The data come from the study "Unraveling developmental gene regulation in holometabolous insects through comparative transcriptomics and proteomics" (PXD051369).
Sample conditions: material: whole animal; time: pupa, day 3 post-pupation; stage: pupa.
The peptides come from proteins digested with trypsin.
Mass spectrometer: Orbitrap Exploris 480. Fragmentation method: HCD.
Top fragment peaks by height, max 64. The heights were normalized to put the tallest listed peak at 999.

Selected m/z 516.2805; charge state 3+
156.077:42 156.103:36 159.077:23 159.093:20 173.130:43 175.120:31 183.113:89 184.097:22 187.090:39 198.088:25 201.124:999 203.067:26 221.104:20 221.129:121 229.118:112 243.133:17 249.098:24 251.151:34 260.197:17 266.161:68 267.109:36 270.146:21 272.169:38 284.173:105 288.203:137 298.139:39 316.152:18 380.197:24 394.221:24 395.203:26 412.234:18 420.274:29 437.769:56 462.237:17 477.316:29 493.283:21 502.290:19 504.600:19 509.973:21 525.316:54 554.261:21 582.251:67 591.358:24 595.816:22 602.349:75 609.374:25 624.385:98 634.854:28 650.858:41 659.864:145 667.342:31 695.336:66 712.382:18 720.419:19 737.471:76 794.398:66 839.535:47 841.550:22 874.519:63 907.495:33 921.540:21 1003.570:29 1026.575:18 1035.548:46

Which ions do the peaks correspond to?
y2 284.173; y3 412.234; y4 525.316; y5 624.385; y6 737.471; y7^2 437.769; y8 1003.570; y8^2 502.290; y10^2 602.349; y11^2 659.864; b2 229.118; y2-H2O 266.161; y3-H2O 394.221; y3-NH3 395.203; y8-H2O^2 493.283; y11-H2O^2 650.858; a2 201.124; a3 316.152; int(DS) 203.067; int(LE) 243.133; int(EH-H2O) 249.098; int(HL) 251.151; int(EH) 267.109; int(LEH) 380.197

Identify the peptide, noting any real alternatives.
DLDSLEHLVLQHK - near certain

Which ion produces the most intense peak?
The annotation at m/z 201.124 is a2, which stands for the first 2 residues (DL), charge 1+, minus CO.

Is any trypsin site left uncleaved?
No, none.

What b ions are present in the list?
b2.